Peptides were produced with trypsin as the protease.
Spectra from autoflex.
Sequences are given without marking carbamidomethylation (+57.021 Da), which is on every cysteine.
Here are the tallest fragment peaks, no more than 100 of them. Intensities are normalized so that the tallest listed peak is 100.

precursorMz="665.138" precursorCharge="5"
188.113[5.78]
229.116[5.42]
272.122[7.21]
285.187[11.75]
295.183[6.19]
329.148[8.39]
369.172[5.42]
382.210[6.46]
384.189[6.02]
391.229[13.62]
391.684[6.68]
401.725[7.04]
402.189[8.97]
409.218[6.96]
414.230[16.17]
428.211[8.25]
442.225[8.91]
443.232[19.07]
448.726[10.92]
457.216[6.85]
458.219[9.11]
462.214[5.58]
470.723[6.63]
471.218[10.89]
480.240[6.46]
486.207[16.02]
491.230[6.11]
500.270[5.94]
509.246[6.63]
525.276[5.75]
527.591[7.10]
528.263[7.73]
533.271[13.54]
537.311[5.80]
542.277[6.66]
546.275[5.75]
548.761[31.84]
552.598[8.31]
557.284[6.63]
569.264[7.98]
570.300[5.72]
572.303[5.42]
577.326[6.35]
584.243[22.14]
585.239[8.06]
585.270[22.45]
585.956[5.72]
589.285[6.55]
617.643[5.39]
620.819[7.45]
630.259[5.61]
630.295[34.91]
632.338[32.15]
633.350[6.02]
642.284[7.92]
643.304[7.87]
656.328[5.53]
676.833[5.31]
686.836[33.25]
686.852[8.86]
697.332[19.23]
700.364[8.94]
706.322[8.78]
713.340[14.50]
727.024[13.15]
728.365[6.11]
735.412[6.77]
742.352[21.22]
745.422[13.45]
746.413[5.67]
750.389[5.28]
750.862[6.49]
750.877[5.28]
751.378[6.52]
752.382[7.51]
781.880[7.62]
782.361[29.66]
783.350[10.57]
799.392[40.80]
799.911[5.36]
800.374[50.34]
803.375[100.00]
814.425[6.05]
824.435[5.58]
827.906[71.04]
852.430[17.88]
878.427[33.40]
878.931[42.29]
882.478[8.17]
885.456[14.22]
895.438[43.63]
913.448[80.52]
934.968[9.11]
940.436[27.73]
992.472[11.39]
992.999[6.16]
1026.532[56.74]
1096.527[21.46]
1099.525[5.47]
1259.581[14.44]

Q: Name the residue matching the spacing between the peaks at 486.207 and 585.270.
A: gap=99.063; residue=valine (V); residue mass=99.068

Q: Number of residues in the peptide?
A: 32 residues.

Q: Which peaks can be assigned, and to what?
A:
m/z 569.264: y5
m/z 706.322: y6 +H
m/z 803.375: y7 +P
m/z 402.189: y7 2+
m/z 940.436: y8 +H
m/z 470.723: y8 2+
m/z 1096.527: y10 +GV
m/z 548.761: y10 2+
m/z 1259.581: y11 +Y
m/z 630.295: y11 2+
m/z 686.836: y12 2+ +L
m/z 458.219: y12 3+
m/z 750.877: y13 2+ +Q
m/z 799.392: y14 2+ +P
m/z 533.271: y14 3+
m/z 827.906: y15 2+ +G
m/z 878.427: y16 2+ +T
m/z 585.956: y16 3+
m/z 934.968: y17 2+ +L
m/z 992.472: y18 2+ +D
m/z 486.207: b4
m/z 585.270: b5 +V
m/z 642.284: b6 +G
m/z 713.340: b7 +A
m/z 800.374: b8 +S
m/z 913.448: b9 +L
m/z 1026.532: b10 +I
m/z 462.214: y8-NH3 2+
m/z 742.352: y13-NH3 2+
m/z 782.361: b8-H2O
m/z 783.350: b8-NH3
m/z 391.684: b8-H2O 2+
m/z 895.438: b9-H2O
m/z 557.284: a5
m/z 885.456: a9
m/z 229.116: int DL
m/z 272.122: int GVD
m/z 384.189: int TGPQ
m/z 457.216: int YGVH
m/z 751.378: y13 2+ isotope
m/z 878.931: y16 2+ isotope

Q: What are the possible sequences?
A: YQGHVGASLIVGGVDLTGPQLYGVHPHGSYSR (high, 99%)

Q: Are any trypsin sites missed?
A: Missed sites: 0.